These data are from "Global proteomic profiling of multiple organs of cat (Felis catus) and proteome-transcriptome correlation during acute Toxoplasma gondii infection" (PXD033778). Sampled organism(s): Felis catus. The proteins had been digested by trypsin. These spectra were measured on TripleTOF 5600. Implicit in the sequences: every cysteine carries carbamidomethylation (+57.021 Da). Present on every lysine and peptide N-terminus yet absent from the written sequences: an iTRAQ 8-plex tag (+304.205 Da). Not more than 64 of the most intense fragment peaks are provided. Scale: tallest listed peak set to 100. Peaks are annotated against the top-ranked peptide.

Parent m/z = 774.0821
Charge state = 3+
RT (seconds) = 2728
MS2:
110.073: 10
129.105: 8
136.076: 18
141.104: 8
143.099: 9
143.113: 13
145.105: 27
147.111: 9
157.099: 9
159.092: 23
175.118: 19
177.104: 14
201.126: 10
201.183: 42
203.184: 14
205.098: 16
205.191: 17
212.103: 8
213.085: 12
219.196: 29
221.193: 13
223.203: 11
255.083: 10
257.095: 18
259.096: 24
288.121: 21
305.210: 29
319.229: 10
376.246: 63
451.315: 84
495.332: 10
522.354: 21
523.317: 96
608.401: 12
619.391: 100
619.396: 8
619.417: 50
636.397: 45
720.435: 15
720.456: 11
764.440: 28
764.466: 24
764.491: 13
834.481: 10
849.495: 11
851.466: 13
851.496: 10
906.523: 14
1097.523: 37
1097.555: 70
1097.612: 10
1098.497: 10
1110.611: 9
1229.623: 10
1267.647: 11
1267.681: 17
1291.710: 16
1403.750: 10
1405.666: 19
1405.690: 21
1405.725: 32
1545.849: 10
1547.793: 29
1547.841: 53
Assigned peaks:
- 451.315: y1
- 522.354: y2
- 619.417: y3
- 720.456: y4
- 849.495: y5
- 906.523: y6
- 1110.611: y8
- 376.246: b1
- 523.317: b2
- 636.397: b3
- 764.466: b4
- 851.496: b5
- 1097.555: b7
- 1267.681: b9
- 834.481: b5-NH3
- 495.332: a2
- 608.401: a3
- 288.121: int(GET)
- 305.210: cleaved tag
Best candidate: AFLQSMDIGFGETPAK
Confidence: 99%
Modifications: only the fixed ones
Elemental formula: C91[13C]14H166N24[15N]2O30S
Explained intensity: 42%
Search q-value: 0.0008
From protein: von Willebrand factor A domain containing 5A (VWA5A, A0ABI7Z450)
Taxon: Felis catus
Neutral mass: 2319.224 Da
Order taken from the database: M6-D7